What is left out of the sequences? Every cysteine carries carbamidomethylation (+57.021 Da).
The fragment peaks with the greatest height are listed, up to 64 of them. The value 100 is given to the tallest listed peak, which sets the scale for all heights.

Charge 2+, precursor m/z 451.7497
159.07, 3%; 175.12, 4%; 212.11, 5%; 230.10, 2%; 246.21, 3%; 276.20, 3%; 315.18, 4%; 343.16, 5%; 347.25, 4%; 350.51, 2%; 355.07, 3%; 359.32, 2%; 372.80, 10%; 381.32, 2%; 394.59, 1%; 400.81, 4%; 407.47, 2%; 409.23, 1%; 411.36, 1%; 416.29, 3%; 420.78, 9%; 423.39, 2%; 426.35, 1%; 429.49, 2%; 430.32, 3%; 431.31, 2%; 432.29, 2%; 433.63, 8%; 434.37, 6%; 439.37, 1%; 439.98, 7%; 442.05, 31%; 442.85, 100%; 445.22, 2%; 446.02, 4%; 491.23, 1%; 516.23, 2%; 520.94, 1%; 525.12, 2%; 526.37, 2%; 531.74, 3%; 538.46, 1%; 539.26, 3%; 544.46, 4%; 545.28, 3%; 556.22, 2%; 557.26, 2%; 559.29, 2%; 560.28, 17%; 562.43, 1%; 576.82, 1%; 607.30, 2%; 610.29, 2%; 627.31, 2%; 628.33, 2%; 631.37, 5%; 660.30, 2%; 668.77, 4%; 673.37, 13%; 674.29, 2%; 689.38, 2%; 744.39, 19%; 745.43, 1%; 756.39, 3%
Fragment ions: 276.20 (y2 +EK) | 347.25 (y3 +A) | 560.28 (y5 +NV) | 673.37 (y6 +L) | 744.39 (y7 +A) | 372.80 (y7(2+)) | 159.07 (b2 +GT) | 343.16 (b4 +AL) | 627.31 (b7 +NVA) | 756.39 (b8 +E) | 212.11 (b3-H2O) | 539.26 (b6-NH3) | 610.29 (b7-NH3) | 315.18 (a4) | 442.85 (parent-H2O(2+)) | 674.29 (y6 iso1) | 745.43 (y7 iso1)
Top hit: GTALNVAEK
Estimated confidence: 0.99
Theoretical neutral mass: 901.4869 Da | Error: -2.3 ppm | Explained intensity: 56%

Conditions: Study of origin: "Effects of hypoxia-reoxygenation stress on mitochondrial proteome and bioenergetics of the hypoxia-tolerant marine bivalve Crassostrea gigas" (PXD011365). The sample was taken from Magallana gigas. The sample: material: gill mitochondria; extract: phosphoprotein-enriched mitochondrial proteins. Peptides were generated by digestion with trypsin. Expect fragment mass errors of up to 0.5 m/z.